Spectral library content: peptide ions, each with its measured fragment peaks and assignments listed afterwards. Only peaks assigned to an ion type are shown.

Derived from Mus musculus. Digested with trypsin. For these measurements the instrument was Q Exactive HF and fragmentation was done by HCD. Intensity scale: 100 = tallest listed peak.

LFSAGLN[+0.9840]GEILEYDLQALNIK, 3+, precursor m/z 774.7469
101.071 13 Q immonium
102.055 28 E immonium
120.081 100 F immonium
129.102 46 y1-18
130.086 17 y1-17
136.075 97 Y immonium
147.113 29 y1
215.138 12 int EI-28
228.134 20 int LN
233.165 32 a2
242.149 14 int LQ
243.133 23 int EI
260.196 26 y2
261.159 15 b2
279.097 16 int YD
299.171 17 int ALN
302.097 16 int N[+0.9840]GE
329.180 11 int SAGL
357.176 12 int DLQ
357.213 15 y3-17
374.239 45 y3
415.183 14 int LN[+0.9840]GE
487.323 28 y4
558.360 48 y5
571.326 10 b6-18
589.332 16 b6
669.391 18 y6-17
686.417 39 y6
799.498 19 y7
890.419 25 b9
914.525 23 y8
1003.502 16 b10
1077.596 26 y9
1206.624 17 y10
Assignment confidence: high, 90%